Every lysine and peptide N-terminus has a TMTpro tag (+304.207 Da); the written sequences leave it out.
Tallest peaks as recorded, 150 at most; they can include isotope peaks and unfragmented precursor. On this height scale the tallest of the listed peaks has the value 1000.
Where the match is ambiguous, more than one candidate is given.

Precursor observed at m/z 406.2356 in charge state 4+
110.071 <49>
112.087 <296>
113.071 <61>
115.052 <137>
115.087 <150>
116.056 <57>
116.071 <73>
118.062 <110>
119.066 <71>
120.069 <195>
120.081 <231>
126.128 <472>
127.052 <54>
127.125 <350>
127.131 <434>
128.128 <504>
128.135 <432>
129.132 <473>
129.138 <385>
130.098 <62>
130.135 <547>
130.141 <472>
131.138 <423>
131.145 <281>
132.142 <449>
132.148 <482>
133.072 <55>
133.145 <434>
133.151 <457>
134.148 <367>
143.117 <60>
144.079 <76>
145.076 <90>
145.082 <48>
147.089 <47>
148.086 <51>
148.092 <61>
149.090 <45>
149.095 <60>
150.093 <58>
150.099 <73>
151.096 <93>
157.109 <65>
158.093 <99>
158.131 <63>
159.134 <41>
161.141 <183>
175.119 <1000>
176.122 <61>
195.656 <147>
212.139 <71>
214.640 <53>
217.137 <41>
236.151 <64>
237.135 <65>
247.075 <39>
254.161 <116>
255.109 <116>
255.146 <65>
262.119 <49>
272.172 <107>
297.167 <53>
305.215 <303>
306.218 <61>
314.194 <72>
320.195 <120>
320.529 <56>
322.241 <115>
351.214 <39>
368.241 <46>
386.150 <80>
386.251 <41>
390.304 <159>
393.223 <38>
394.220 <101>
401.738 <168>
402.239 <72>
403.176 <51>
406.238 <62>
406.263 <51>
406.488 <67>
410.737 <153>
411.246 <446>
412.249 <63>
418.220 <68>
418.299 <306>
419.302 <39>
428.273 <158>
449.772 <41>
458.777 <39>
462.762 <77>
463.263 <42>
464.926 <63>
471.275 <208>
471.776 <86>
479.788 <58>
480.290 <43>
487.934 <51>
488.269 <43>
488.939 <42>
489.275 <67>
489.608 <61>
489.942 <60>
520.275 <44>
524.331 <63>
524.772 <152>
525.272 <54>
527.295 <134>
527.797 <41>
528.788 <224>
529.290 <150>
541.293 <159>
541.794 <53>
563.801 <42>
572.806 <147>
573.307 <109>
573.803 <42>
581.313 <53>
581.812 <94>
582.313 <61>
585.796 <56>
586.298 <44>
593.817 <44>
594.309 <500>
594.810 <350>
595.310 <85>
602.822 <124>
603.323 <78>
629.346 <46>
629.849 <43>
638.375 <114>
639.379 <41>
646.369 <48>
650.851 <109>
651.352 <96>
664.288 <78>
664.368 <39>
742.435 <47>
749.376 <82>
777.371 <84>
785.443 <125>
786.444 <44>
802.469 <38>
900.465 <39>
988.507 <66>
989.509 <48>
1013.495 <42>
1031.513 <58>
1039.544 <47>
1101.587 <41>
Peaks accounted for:
175.12: y1 +R
428.27: y3 +PR
214.64: y3^2
802.47: y6 +FNL
401.74: y6^2
479.79: y7^2 +R
320.20: y7^3
602.82: y9^2 +MD
418.30: b1 +I
664.37: b3 +MD
410.74: b4^2 +R
541.29: b6^2 +FN
157.11: y1-H2O
158.09: y1-NH3
314.19: y2-NH3
411.25: y3-NH3
524.33: y4-NH3
638.38: y5-NH3
785.44: y6-NH3
393.22: y6-NH3^2
471.28: y7-NH3^2
528.79: y8-NH3^2
593.82: y9-H2O^2
594.31: y9-NH3^2
390.30: a1
406.24: parent^4
247.08: internal-MD
254.16: internal-PR
262.12: internal-FN
403.18: internal-MDR
418.22: internal-RFN
112.09: immonium R-NH3
120.08: immonium F
305.22: intact tag
126.13: reporter
127.13: reporter
127.13: reporter
128.13: reporter
128.14: reporter
129.13: reporter
129.14: reporter
130.14: reporter
130.14: reporter
131.14: reporter
131.15: reporter
132.14: reporter
132.15: reporter
133.15: reporter
133.15: reporter
134.15: reporter
176.12: y1 M+1
306.22: intact tag M+1
320.53: y7^3 M+1
402.24: y6^2 M+1
406.49: parent^4 M+1
412.25: y3-NH3 M+1
419.30: b1 M+1
471.78: y7-NH3^2 M+1
480.29: y7^2 M+1
529.29: y8-NH3^2 M+1
541.79: b6^2 M+1
594.81: y9-NH3^2 M+1
595.31: y9-NH3^2 M+2
603.32: y9^2 M+1
639.38: y5-NH3 M+1
786.44: y6-NH3 M+1
Sequence: IMDRFNLPRR, near certain, 99%
Mods: only the fixed ones
Calculated monoisotopic mass: 1620.9207 Da
Mass error: -4.6 ppm
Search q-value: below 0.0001
Order not shown by the fragments: M2-D3, F5-N6, P8-R9

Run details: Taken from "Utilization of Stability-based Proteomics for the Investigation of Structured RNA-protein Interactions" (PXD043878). Sample species: Homo sapiens. Sample details: strain: LNCaP; material: nuclear lysate. Digestion of the proteins employed trypsin. The peptide ions were fragmented by HCD; the mass spectrometer was Orbitrap Exploris 480.